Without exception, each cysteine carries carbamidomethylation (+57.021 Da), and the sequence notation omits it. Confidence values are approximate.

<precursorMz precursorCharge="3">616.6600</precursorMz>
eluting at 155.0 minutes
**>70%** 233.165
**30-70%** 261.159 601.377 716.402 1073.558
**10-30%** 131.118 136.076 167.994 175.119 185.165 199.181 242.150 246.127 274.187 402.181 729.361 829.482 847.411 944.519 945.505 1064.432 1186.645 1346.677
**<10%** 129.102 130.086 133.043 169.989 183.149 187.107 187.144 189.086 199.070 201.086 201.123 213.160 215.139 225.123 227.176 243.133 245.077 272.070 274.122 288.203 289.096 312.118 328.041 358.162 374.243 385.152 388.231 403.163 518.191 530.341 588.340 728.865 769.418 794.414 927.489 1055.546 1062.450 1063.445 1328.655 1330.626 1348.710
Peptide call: FLLQCLEDLDANLRK [secure, 99%]
Elemental formula: C81H134N22O25S | Calculated monoisotopic mass: 1846.9611 Da | Share of listed intensity explained: 69% | Cleavages seen: 10 of 14 | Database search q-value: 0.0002 | Source protein: Cryptochrome-1 (Cry1, P97784) | Taxon: Mus musculus | Order not fixed by the main ion series: F1-L2, N12-K15
Assignments:
mz,ion
530.341,y4
601.377,y5
716.402,y6
829.482,y7
944.519,y8
1073.558,y9
1186.645,y10
1346.677,y11
794.414,y13++
261.159,b2
374.243,b3
129.102,y1-H2O
130.086,y1-NH3
927.489,y8-NH3
1055.546,y9-H2O
1328.655,y11-H2O
728.865,y12-H2O++
729.361,y12-NH3++
233.165,a2
199.181,int. LL-CO
215.139,int. LE-CO
225.123,int. LE-H2O
227.176,int. LL
242.150,int. LQ
243.133,int. LE
245.077,int. ED
246.127,int. CL-CO
274.122,int. CL
289.096,int. QC
358.162,int. LED
385.152,int. CLE-H2O
402.181,int. LQC
403.163,int. CLE
518.191,int. CLED
133.043,C(cam) immonium

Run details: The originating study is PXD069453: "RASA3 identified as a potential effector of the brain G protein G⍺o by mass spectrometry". Sample origin: Mus musculus. The sample: material: whole brain lysate immunoprecipitate; treatment: control IgG IP; extract: gel plug in-gel tryptic digest. Digestion was done with trypsin. Acquired on Q Exactive Plus with HCD.